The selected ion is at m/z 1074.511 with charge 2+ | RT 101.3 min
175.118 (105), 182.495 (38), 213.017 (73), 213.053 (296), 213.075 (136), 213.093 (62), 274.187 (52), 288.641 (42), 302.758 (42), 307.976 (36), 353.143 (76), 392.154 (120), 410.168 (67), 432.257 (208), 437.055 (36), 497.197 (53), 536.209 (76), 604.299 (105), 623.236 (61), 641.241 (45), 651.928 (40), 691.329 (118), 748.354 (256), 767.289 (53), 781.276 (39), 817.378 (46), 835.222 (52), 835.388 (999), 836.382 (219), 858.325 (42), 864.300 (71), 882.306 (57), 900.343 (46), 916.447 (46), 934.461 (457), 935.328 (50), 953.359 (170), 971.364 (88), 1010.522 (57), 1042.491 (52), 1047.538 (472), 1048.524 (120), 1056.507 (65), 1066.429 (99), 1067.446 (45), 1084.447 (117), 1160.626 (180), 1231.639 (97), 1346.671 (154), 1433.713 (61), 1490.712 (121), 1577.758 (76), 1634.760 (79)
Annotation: 175.118 (y1) | 274.187 (y2) | 432.257 (y4) | 604.299 (y6) | 691.329 (y7) | 748.354 (y8) | 835.388 (y9) | 934.461 (y10) | 1047.538 (y11) | 1160.626 (y12) | 1346.671 (y14) | 1433.713 (y15) | 1577.758 (y17) | 817.378 (y9-H2O) | 916.447 (y10-H2O) | 353.143 (b4-NH3) | 410.168 (b5-NH3) | 497.197 (b6-NH3) | 641.241 (b8-NH3) | 900.343 (b11-NH3) | 971.364 (b12-NH3) | 1084.447 (b13-NH3)
Putative peptide: QPGSGSGSGSDALLVSGSGDGTVR
How sure: near certain
Not ruled out: n/a
Molecular formula: C85H142N28O37 | Monoisotopic mass: 2147.0091 Da | Intensity explained: 60% | Bond coverage: 13 of 23 | Taxon: Chlamydomonas reinhardtii

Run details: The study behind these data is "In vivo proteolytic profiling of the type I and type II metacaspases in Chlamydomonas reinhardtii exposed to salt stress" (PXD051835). Sample species: Chlamydomonas reinhardtii. Sample details: material: cells; extract: N-terminal peptides enriched by strong cation exchange; mix: wild type (light label) and metacaspase mutant (heavy label). Proteins were subjected to digestion with trypsin. Instrument = Q Exactive HF; fragmentation = HCD.